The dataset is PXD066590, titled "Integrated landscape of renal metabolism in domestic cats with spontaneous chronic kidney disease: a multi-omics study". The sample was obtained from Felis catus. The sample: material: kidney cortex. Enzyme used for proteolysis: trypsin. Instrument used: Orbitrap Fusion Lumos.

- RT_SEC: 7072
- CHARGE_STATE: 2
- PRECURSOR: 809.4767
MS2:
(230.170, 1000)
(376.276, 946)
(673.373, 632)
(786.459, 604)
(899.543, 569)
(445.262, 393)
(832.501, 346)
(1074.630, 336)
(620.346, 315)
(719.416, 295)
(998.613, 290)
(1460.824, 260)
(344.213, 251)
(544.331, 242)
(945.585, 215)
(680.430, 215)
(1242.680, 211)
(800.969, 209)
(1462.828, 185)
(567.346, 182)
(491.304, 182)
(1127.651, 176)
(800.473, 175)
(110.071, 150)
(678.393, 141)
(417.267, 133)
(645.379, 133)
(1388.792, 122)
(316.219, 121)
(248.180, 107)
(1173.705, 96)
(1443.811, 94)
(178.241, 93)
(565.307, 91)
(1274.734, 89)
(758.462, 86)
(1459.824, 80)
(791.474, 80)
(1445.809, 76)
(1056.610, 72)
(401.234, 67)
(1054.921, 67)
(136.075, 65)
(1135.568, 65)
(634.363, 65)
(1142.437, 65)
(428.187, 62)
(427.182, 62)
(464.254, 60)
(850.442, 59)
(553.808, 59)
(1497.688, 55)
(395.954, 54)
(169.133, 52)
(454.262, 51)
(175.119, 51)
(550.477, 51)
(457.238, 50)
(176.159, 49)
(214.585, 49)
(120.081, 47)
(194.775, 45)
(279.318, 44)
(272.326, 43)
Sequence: [TMT6plex]-NTVELLVEDK[TMT6plex]
Reliability: 99%
Runners-up: none close
Elemental formula: C66[13C]8H126N14[15N]2O23; Theoretical neutral mass: 1616.9391 Da; From protein: Calponin-homology (CH) domain-containing protein (FLNB, A0ABI7YC43); Position in protein: 400-409; Stretches of unproven order: none
Assigned peaks:
- whole tag, 230.170
- a1, 316.219
- b1, 344.213
- y1, 376.276
- a2, 417.267
- b2, 445.262
- y2, 491.304
- b3, 544.331
- y3, 620.346
- a4, 645.379
- b4, 673.373
- y4, 719.416
- a5, 758.462
- b5, 786.459
- prec-H2O^2, 800.473
- prec-NH3^2, 800.969
- y5, 832.501
- b6, 899.543
- y6, 945.585
- b7, 998.613
- y7-H2O, 1056.610
- y7, 1074.630
- b8, 1127.651
- y8, 1173.705
- b9, 1242.680
- y9, 1274.734